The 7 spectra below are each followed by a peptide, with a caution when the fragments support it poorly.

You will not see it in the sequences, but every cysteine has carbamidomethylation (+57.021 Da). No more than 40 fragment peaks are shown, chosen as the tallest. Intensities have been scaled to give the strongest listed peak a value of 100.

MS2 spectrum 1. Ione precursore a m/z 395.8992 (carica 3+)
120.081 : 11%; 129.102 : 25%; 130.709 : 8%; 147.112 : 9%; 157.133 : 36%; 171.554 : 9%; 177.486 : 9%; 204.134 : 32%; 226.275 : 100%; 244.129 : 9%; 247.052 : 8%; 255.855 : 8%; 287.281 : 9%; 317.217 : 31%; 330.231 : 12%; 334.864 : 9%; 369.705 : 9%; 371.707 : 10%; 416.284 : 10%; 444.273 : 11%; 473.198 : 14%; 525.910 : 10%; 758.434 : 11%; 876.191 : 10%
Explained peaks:
- y1-H2O+, 129.102
- y1+, 147.112
- a2+, 157.133
- y2+, 204.134
- y3+, 317.217
- y4+, 416.284
- int DKND, 473.198
- y7+, 758.434
ID: AIDKNDIVLGK (confidence 0.95)
Mods: none | Theoretical neutral mass: 1184.6765 Da

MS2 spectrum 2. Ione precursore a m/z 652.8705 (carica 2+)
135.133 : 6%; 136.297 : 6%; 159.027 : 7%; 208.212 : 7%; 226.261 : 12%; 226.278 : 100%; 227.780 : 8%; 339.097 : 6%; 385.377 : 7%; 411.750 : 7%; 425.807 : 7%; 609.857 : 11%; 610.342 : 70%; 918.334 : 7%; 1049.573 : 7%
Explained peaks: -
ID: no confident match

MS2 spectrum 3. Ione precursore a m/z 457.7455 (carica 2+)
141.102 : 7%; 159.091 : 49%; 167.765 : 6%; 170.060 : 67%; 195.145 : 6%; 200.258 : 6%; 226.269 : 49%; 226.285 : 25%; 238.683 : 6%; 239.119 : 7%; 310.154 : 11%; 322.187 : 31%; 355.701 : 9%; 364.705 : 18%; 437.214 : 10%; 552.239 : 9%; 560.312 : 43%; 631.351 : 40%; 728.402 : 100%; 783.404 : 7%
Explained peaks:
- Imm-W, 159.091
- y7-H2O++, 355.701
- y7++, 364.705
- y5+, 560.312
- y6+, 631.351
- y7+, 728.402
ID: WPATGNIR (confidence 0.80)

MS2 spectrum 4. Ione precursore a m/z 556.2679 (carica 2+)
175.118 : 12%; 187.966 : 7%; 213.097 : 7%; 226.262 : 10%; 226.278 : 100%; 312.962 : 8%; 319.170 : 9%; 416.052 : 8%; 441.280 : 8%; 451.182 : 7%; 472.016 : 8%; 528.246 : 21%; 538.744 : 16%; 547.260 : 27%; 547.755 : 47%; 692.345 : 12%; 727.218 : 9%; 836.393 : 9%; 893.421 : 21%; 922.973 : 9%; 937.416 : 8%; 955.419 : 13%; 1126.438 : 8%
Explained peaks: -
ID: none found

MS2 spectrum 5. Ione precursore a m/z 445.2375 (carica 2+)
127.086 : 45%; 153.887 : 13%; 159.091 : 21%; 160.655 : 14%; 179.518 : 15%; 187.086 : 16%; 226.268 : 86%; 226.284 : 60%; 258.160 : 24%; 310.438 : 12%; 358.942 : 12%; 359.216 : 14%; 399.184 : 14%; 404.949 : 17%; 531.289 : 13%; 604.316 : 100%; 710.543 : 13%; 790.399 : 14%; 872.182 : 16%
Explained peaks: -
ID: not identified

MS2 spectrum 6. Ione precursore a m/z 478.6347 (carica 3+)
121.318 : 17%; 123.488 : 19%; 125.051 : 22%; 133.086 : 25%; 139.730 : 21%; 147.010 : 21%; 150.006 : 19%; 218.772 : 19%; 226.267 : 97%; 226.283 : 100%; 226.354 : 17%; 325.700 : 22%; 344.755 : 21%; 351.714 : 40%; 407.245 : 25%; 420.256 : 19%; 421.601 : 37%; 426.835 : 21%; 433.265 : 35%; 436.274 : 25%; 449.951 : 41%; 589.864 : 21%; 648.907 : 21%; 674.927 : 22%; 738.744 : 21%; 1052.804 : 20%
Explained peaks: -
ID: unknown

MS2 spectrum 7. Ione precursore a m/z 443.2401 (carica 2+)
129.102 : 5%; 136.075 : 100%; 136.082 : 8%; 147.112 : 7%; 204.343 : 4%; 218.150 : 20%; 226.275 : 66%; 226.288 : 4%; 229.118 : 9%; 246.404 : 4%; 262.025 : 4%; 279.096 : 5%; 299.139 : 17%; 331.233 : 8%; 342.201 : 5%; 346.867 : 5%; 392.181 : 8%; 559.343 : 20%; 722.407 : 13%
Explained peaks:
- y1-H2O+, 129.102
- Imm-Y, 136.075
- y1+, 147.112
- y2+, 218.150
- int DI, 229.118
- int YD, 279.096
- a2+, 299.139
- y3+, 331.233
- int DIL, 342.201
- int YDI, 392.181
- y5+, 559.343
- y6+, 722.407
ID: YYDILAK (confidence 0.95)
Mods: none | Theoretical neutral mass: 884.4644 Da

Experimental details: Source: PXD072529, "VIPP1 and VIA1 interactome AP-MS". Organisms in this study: Synechocystis sp. PCC 6803 and Chlamydomonas reinhardtii. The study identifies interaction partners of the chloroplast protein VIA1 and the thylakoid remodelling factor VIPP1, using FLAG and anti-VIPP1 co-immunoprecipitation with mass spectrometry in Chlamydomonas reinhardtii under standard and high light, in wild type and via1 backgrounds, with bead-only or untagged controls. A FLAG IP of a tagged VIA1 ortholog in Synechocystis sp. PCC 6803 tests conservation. The sample: extract: co-immunoprecipitation eluate, in-gel trypsin digest. The digestion used trypsin. Acquired with HCD fragmentation.